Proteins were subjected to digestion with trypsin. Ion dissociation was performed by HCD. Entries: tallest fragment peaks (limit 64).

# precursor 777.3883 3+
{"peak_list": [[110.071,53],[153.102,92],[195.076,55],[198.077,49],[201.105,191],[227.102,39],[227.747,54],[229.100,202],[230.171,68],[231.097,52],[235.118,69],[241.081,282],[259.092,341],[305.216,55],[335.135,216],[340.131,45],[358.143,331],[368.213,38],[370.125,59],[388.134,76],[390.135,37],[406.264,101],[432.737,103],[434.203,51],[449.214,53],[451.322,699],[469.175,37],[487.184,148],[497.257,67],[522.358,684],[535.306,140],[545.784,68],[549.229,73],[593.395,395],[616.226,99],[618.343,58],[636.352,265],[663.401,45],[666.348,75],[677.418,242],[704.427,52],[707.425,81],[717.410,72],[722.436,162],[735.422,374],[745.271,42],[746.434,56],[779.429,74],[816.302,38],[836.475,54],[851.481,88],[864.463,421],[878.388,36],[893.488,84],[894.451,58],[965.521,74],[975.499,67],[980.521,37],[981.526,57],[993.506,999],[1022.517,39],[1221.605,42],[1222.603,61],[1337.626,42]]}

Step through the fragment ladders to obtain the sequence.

For precursor m/z 777.3883 and charge 3+: neutral mass 2329.143 Da.

y ions in order from the C-terminus, measured from water plus a proton (19.018):
y1 451.322: +432.304 = K(+304.21)
y2 522.358: +71.036 = A
y3 593.395: +71.037 = A
y4 722.436: +129.041 = E
y5 851.481: +129.045 = E
y6 980.521: +129.040 = E
Final y -> MH+: 1349.63 = an unread stretch

Take a proton (1.007) as the start and read the b series from the N-terminus:
b1 406.264: +405.257 = T with the terminal +304.21
b2 535.306: +129.042 = E
b3 636.352: +101.046 = T
b4 735.422: +99.070 = V
b5 864.463: +129.041 = E
b6 993.506: +129.043 = E
b8 1221.605: +228.099 = a gap consistent with D + L/I, or E + V, or M + P, or N + N

The complement of y 980.521 lies 129.03 from b 1221.605: E

Putting the steps together: [+304.2071]-TETVEE<gap 228.099>EEEEAAK[+304.2071]. This is not a full sequence.

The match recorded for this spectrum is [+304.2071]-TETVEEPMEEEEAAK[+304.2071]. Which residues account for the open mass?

228.099: PM, 228.093 by calculation
Whole peptide: calculated 2329.149 Da, measured 2329.143.

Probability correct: 99%
Assigned peaks: y1 +K[+304.2071] = 451.322, y2 +A = 522.358, y3 +A = 593.395, y4 +E = 722.436, y5 +E = 851.481, y6 +E = 980.521, b1 +[+304.2071]-T = 406.264, b2 +E = 535.306, b3 +T = 636.352, b4 +V = 735.422, b5 +E = 864.463, b6 +E = 993.506, b8 +PM = 1221.605, y4-H2O = 704.427, y8-H2O = 1222.603, b3-H2O = 618.343, b4-H2O = 717.410, b6-H2O = 975.499, a4 = 707.425, a5 = 836.475, internal PM-CO = 201.105, internal EP = 227.102, internal PM = 229.100, internal ET = 231.097, internal EE-H2O = 241.081, internal EE = 259.092, internal EPM-H2O = 340.131, internal EPM = 358.143, internal EEE-H2O = 370.125, internal EEE = 388.134, internal MEE = 390.135, internal EEPM = 487.184, internal PMEEE = 616.226, internal PMEEEE = 745.271, cleaved tag = 305.216